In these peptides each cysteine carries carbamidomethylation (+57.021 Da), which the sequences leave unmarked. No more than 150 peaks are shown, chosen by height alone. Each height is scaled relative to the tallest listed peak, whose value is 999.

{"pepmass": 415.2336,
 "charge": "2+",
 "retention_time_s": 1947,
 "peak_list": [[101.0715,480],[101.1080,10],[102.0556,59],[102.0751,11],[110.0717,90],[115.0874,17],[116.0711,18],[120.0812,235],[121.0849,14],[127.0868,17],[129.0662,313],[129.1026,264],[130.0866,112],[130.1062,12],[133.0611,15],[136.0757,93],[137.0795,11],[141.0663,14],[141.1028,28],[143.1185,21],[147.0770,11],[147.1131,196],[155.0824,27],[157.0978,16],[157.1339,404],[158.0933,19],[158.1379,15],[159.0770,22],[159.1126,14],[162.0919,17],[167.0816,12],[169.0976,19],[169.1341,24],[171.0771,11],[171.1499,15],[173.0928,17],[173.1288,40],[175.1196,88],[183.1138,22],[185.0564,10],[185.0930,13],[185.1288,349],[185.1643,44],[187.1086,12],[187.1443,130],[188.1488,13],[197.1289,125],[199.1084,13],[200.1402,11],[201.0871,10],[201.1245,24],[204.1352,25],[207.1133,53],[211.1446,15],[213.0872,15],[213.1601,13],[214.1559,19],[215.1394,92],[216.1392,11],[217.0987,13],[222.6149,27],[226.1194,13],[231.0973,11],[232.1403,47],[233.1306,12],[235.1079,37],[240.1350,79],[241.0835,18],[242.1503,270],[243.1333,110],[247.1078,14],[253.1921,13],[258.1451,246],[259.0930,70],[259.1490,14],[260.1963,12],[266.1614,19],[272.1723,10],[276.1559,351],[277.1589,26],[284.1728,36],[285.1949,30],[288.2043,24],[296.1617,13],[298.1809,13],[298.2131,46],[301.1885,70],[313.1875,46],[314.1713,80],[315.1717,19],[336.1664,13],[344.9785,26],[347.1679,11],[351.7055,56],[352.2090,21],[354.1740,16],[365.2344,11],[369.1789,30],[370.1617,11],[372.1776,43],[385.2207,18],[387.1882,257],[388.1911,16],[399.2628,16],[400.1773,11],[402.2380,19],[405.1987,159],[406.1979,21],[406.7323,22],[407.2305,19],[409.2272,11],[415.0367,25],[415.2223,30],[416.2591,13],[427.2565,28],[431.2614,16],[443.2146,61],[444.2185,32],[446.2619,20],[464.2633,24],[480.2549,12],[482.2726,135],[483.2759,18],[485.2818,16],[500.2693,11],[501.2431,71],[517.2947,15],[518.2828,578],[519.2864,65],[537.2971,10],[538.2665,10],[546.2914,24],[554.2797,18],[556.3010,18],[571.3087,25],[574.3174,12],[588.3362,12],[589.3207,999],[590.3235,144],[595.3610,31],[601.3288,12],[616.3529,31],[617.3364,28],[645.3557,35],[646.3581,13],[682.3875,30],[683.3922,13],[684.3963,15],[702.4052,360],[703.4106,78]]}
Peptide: FSIPTHK 0.90
Molecular formula: C39H60N10O10 | Share of listed intensity explained: 15% | Backbone bonds with an ion: 6 of 6 | Protein match: Far upstream element-binding protein 2 (KHSRP, Q92945) | Protein positions: 429-435 | Protein's organism: Homo sapiens | Observed mass: 828.453 Da | Termini: one end was not made by the enzyme | Residues whose order the peaks leave open: none
Matched peaks: 147.1131 (y1); 284.1728 (y2); 385.2207 (y3); 482.2726 (y4); 595.3610 (y5); 298.1809 (y5++); 682.3875 (y6); 235.1079 (b2); 546.2914 (b5); 129.1026 (y1-H2O); 130.0866 (y1-NH3); 266.1614 (y2-H2O); 464.2633 (y4-H2O); 233.1306 (y4-NH3++); 217.0987 (b2-H2O); 207.1133 (a2); 101.1080 (imm K); 110.0717 (imm H); 120.0812 (imm F); 121.0849 (imm F isotope); 130.1062 (y1-H2O isotope); 483.2759 (y4 isotope); 683.3922 (y6 isotope)

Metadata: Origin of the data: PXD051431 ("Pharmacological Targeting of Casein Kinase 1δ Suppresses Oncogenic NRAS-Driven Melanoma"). The sample was obtained from Homo sapiens. The study asks how oncogenic NRAS Q61 mutants are stabilised in melanoma and identifies CK1δ and the deubiquitinase USP46 as regulators. Tandem affinity purification coupled to mass spectrometry was used to find interactors of FLAG-S-tagged NRAS Q61R and USP46, compared with an empty vector control, in melanoma cells. Experimental condition: strain: SK-MEL-103; material: cells; treatment: bait: empty vector (FLAG-S); extract: tandem affinity purification (anti-FLAG then S-protein). Cleavage enzyme: trypsin. The measurements used Q Exactive as the mass spectrometer and HCD for fragmentation.